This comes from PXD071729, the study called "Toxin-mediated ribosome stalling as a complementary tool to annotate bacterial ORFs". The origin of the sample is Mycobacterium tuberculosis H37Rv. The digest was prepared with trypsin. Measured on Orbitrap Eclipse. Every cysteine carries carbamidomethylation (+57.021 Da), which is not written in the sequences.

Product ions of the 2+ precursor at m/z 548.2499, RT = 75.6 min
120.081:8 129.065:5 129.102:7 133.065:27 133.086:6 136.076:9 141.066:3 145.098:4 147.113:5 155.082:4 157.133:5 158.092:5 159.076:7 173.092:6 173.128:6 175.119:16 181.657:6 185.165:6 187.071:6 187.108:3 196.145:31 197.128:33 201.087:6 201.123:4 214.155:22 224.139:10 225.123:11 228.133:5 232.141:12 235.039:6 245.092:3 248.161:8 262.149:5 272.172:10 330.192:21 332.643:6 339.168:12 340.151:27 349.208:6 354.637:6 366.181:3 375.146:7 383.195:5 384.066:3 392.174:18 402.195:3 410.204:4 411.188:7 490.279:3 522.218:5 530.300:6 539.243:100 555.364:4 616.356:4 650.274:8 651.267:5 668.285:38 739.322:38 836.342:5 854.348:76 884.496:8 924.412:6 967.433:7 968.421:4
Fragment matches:
y1: 175.119
y2: 232.141
y3: 392.174
y4: 539.243
y5: 668.285
y6: 739.322
y7: 854.348
y8: 967.433
y1-NH3: 158.092
y3-NH3: 375.146
y4-NH3: 522.218
y5-H2O: 650.274
y7-H2O: 836.342
b2-H2O: 224.139
b2-NH3: 225.123
b3-H2O: 339.168
b3-NH3: 340.151
b4-H2O: 410.204
b4-NH3: 411.188
a2: 214.155
int(DA-CO): 159.076
int(AE-CO): 173.092
int(DA): 187.071
int(AE): 201.087
imm. F: 120.081
Suggested sequence: QLDAEFCGR
Match confidence: near certain
Calculated monoisotopic mass: 1094.4815 Da
Share of listed intensity explained: 61%
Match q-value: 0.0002
Species: Mycobacterium tuberculosis
Neutral mass: 1094.485 Da